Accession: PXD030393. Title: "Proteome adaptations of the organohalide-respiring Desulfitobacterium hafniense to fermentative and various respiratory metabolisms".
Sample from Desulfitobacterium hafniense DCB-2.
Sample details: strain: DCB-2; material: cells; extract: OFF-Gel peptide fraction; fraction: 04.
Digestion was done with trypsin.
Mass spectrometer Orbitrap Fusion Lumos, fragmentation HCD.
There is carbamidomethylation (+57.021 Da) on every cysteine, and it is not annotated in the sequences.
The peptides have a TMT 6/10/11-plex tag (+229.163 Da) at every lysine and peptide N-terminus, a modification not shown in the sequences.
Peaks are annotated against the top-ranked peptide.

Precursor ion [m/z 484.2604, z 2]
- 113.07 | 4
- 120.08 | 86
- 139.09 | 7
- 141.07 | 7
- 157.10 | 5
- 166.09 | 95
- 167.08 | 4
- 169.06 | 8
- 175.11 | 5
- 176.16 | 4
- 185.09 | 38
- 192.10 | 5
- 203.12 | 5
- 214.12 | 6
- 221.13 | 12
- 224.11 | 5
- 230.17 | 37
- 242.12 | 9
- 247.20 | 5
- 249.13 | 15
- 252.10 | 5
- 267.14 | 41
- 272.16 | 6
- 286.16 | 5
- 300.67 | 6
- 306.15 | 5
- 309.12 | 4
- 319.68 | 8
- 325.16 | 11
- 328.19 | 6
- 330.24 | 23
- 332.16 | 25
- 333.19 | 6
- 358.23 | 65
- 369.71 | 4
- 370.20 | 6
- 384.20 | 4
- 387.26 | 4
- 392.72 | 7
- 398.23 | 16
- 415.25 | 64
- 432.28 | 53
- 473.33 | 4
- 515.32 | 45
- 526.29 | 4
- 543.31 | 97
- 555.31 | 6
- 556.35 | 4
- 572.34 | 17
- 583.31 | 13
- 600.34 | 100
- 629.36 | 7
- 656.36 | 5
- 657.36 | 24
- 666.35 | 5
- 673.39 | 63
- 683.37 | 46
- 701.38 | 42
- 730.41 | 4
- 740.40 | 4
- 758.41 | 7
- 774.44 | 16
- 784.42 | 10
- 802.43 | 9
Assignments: 120.08 [imm. F], 166.09 [y1], 230.17 [whole tag], 249.13 [y2-H2O], 267.14 [y2], 330.24 [a1], 358.23 [b1], 387.26 [a2], 398.23 [b2-NH3], 415.25 [b2], 515.32 [a3], 526.29 [b3-NH3], 543.31 [b3], 572.34 [a4], 583.31 [b4-NH3], 600.34 [b4], 673.39 [a5], 683.37 [b5-H2O], 701.38 [b5], 774.44 [a6], 784.42 [b6-H2O], 802.43 [b6]
Best match: QGQGTTF [99%]
Modifications: only the fixed ones; Formula: C39[13C]4H67N10[15N]O14; Error: +9.2 ppm; Share of listed intensity explained: 72%; Cleavages seen: 6 of 6; Peptide ends: one end was not made by the enzyme